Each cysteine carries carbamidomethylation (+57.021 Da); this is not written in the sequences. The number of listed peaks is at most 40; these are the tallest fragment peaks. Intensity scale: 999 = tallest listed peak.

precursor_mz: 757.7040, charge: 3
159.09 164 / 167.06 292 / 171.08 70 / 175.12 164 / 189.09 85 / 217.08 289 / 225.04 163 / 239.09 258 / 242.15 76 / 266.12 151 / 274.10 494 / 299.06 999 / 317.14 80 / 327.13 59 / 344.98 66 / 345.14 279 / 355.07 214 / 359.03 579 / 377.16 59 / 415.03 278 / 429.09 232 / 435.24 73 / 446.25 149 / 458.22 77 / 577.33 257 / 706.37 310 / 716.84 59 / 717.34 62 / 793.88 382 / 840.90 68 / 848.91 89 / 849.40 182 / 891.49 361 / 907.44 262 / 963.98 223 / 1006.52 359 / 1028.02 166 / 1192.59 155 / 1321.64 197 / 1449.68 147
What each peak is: 175.12: y1, 577.33: y5, 706.37: y6, 891.49: y8, 446.25: y8^2, 1006.52: y9, 1192.59: y10, 1321.64: y11, 1449.68: y12, 793.88: y13^2, 907.44: y15^2, 963.98: y16^2, 1028.02: y18^2, 217.08: b2, 274.10: b3, 345.14: b4, 458.22: b5, 716.84: y12-17^2, 848.91: y14-18^2, 849.40: y14-17^2, 327.13: b4-18, 189.09: a2, 317.14: a4, 242.15: internal-GAL, 266.12: internal-QH, 159.09: immonium W, 717.34: y12-17^2 isotope
ID: TDGALVQHQEWDGKESTITR
Match probability: 0.99
PTMs: none | Chemical formula: C96H151N29O35 | Calculated mass: 2270.0927 Da | Error: -1.1 ppm | Explained intensity: 61% | Bonds covered: 13 of 19

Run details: Source species: Homo sapiens. Conditions of this sample: clinical group: rheumatoid arthritis; material: CD56+ NK cells; treatment: tocilizumab; time: 4 months; method: LC-MS/MS Q Exactive. Frag. method: HCD.